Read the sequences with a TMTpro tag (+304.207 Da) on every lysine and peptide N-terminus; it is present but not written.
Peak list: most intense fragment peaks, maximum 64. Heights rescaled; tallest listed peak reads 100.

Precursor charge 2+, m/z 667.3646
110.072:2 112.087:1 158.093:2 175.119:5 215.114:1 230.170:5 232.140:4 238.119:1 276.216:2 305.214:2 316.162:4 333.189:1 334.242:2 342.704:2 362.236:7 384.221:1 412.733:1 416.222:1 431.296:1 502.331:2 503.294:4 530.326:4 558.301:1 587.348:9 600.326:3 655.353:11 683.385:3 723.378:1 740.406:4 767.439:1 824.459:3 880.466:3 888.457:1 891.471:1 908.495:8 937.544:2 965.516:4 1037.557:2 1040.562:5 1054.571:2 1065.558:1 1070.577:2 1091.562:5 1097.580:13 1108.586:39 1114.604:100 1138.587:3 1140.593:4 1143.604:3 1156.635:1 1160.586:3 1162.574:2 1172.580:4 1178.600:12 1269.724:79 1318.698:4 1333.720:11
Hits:
- GPAGPM[Oxidation]GLTGR (90%)
Chemical formula: C50[13C]7H97N15[15N]2O17S
Error: +0.1 ppm
Bond coverage: 8 of 10
Neutral mass: 1332.715 Da
Residues the ladder does not order: P2-A3, P5-M6
Marked peaks: 1333.720: p, 587.348: b4, 908.495: y10-CH4SO, 362.236: b1, 175.119: y1, 530.326: b3, 740.406: y8-CH4SO, 503.294: y5, 232.140: y2, 316.162: y3-NH3, 824.459: b7-CH4SO, 683.385: y7-CH4SO, 502.331: a3, 158.093: y1-NH3, 305.214: cleaved tag, 937.544: b8-CH4SO, 334.242: a1, 767.439: b6-CH4SO, 112.087: immonium R-NH3, 333.189: y3, 215.114: y2-NH3, 431.296: a2, 888.457: b7

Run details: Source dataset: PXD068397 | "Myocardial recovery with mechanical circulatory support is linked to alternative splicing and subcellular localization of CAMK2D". Sampled organism(s): Homo sapiens. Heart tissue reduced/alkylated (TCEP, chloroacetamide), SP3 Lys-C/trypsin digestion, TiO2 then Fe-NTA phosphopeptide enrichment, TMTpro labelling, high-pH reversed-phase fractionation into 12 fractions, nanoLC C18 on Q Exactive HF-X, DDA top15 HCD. Peptides were generated by digestion with trypsin. The data come from Q Exactive HF-X. The peak lists were processed by MaxQuant, which moves fragments of known charge to their 1+ m/z.